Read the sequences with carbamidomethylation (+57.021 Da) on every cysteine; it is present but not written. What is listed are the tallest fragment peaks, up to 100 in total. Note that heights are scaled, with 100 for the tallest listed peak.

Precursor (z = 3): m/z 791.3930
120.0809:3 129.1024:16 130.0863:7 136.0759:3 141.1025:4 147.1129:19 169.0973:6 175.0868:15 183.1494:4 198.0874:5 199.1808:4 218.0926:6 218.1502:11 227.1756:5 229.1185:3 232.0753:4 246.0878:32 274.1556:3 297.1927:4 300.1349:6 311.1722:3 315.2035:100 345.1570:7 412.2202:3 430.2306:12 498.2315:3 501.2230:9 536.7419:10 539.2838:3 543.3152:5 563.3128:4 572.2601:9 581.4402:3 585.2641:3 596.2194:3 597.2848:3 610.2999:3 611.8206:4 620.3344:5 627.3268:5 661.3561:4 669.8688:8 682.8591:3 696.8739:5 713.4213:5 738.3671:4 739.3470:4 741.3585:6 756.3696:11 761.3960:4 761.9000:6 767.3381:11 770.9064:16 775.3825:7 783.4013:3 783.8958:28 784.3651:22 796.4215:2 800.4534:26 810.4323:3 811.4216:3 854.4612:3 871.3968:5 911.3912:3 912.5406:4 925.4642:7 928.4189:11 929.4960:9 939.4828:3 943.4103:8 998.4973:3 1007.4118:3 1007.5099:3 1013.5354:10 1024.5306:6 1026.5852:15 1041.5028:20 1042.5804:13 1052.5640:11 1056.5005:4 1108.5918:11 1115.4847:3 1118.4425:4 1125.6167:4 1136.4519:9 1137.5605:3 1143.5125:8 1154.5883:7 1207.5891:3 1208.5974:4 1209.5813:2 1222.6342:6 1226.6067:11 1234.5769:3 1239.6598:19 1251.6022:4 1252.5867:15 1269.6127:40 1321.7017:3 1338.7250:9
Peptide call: none found

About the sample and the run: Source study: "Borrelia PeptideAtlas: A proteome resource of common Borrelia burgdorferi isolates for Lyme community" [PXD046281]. The sample is from Borreliella burgdorferi. The sample: run type: fraction series; strain: B31-5A4; extract: total proteome, high pH reversed-phase fractionation; fraction: fraction 2.